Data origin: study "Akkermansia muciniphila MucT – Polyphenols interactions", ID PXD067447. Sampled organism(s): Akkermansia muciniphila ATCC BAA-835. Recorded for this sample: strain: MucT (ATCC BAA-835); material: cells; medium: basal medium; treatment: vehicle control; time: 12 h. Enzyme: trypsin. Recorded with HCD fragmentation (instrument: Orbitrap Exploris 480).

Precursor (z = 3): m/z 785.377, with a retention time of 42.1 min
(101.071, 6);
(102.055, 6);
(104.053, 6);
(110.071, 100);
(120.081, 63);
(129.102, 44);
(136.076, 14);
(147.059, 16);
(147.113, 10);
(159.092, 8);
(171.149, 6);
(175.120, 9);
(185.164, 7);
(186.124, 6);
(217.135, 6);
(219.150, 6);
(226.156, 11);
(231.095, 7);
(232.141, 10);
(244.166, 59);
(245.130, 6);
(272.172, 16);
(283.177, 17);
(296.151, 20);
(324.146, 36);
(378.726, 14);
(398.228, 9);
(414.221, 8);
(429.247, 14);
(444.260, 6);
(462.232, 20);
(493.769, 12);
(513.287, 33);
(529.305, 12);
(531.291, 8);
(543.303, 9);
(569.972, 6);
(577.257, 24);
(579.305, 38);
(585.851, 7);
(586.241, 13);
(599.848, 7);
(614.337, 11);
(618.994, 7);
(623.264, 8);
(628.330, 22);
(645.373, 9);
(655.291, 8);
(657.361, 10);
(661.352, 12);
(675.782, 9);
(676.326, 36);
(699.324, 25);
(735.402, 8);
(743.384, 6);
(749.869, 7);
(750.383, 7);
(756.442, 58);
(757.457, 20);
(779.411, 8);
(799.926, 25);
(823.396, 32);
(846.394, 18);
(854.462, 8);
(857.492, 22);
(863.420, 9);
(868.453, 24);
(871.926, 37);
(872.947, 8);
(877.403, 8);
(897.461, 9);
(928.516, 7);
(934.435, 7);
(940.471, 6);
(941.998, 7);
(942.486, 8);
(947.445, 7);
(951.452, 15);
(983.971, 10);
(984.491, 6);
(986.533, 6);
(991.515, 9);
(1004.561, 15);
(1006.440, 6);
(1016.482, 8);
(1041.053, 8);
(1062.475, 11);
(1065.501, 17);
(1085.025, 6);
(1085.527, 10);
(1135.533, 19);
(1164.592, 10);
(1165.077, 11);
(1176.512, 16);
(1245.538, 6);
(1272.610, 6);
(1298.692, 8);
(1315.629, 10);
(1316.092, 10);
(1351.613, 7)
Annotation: 147.113 = y1+ +K, 244.166 = y2+ +P, 756.442 = y7+, 378.726 = y7++, 857.492 = y8+ +T, 429.247 = y8++, 1004.561 = y9+ +F, 324.146 = b2+ +HW, 586.241 = b4+ +FD, 699.324 = b5+ +I, 846.394 = b6+ +F, 947.445 = b7+ +T, 1062.475 = b8+ +D, 1176.512 = b9+ +N, 675.782 = b10++ +C(pam), 1006.440 = b16++, 129.102 = y1-H2O+, 226.156 = y2-H2O+, 296.151 = a2+, 283.177 = internal PGK, 513.287 = internal PGKMV, 104.053 = imm M, 110.071 = imm H, 120.081 = imm F, 159.092 = imm W
Potential peptides:
* HWFDIFTDNC(pam)FTPGKMVPK, 0.90
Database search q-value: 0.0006 | Source protein: N-acylglucosamine 2-epimerase (Amuc_1947, B2UNP4) | Residues: 146-164 | Organism: Akkermansia muciniphila